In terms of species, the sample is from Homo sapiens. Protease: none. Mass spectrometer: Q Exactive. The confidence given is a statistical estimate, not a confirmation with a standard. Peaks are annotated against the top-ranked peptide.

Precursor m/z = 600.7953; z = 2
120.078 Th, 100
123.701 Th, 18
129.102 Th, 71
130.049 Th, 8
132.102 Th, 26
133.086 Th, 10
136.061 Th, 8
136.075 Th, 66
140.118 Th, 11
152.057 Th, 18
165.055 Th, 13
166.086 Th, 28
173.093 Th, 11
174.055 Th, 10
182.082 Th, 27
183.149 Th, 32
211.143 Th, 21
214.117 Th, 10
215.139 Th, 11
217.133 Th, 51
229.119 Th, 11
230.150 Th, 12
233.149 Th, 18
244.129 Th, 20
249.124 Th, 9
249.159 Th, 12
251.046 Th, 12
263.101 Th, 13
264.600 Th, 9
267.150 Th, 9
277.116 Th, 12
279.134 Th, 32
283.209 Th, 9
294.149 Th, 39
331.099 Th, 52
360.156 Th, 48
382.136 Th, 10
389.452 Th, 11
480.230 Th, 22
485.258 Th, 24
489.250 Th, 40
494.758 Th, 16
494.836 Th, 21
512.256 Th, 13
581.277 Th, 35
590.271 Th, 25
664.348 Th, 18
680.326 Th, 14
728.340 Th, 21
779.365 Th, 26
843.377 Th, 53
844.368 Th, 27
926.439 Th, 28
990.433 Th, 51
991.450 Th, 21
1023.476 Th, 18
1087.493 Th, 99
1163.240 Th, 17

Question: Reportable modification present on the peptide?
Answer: Yes, modified as follows: oxidation on M9.

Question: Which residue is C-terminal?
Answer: Methionine (M).

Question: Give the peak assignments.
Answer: imm. F 120.078 | y8+ 1087.493 | y6+ 843.377 | y7+ 990.433 | internal PFD 360.156 | y2+ 294.149 | y4+ 581.277 | a2+ 183.149 | y7-CH4SO+ 926.439 | y3+ 480.230 | y5+ 728.340 | b2+ 211.143 | y5-CH4SO+ 664.348 | y2-CH4SO+ 230.150

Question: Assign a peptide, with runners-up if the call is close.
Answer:
1. LPFDFTWKM[Oxidation]: 0.99

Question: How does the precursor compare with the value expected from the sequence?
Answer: The mass error is +6.3 ppm, as the calculated m/z is 600.7915.

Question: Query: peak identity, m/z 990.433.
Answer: The ion y7+ accounts for m/z 990.433: the last 7 residues (FDFTWKM), charge 1+.